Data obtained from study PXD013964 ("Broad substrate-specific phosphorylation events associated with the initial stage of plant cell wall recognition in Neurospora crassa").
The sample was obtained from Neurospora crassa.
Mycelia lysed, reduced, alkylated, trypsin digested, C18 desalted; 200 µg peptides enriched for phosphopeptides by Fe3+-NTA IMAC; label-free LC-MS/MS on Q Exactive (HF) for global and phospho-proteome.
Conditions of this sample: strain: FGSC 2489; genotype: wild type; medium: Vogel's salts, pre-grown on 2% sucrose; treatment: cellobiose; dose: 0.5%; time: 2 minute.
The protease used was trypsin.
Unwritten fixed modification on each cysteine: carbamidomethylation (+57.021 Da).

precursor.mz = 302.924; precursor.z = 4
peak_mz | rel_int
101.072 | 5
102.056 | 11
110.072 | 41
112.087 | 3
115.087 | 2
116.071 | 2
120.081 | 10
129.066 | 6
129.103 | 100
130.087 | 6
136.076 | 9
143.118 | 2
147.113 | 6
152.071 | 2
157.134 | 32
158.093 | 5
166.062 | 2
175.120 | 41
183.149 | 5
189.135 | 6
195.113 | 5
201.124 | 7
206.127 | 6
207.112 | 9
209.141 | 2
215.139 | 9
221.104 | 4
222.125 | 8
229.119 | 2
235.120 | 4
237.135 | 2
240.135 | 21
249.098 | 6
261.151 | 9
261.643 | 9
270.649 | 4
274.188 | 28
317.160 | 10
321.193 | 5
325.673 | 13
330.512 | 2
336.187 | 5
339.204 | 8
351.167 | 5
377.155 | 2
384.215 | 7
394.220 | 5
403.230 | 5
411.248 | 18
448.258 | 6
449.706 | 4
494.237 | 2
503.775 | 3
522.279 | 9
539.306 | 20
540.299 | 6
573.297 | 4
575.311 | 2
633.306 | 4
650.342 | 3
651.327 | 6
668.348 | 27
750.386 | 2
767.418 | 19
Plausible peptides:
* AIEKVEQHVR: 0.99
Mods: none
Calculated monoisotopic mass: 1207.6673 Da
Intensity explained: 53%
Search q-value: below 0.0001
Taxon: Neurospora crassa
Order taken from the database: A1-E3
Fragment annotation:
mz,ion
175.12,y1+
274.19,y2+
411.25,y3+
206.13,y3++
539.31,y4+
668.35,y5+
767.42,y6+
384.22,y6++
448.26,y7++
158.09,y1-NH3+
394.22,y3-NH3+
522.28,y4-NH3+
261.64,y4-NH3++
650.34,y5-H2O+
651.33,y5-NH3+
325.67,y5-H2O++
750.39,y6-NH3+
503.78,y8-H2O++
157.13,a2+
201.12,internal-VE-CO
209.14,internal-HV-CO
229.12,internal-VE
237.14,internal-HV
494.24,internal-VEQH
101.07,imm. Q
102.06,imm. E
110.07,imm. H
112.09,imm. R-NH3